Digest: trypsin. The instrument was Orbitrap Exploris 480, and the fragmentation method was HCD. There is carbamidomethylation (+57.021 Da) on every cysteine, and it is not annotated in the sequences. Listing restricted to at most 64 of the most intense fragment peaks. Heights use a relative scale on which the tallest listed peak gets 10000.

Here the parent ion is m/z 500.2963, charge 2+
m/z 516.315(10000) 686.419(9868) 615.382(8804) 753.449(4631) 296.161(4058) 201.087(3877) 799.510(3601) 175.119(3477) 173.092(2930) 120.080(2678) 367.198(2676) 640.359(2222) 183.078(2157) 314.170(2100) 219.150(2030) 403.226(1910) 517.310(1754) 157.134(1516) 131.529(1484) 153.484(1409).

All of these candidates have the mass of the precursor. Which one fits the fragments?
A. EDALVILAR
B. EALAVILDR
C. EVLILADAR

Option B. Matches (b and y ions) = 1 for A, 8 for B and 1 for C.

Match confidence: secure
Ion assignments:
- 175.119: y1
- 403.226: y3
- 516.315: y4
- 615.382: y5
- 686.419: y6
- 799.510: y7
- 201.087: b2
- 314.170: b3
- 183.078: b2-18
- 296.161: b3-18
- 367.198: b4-18
- 173.092: a2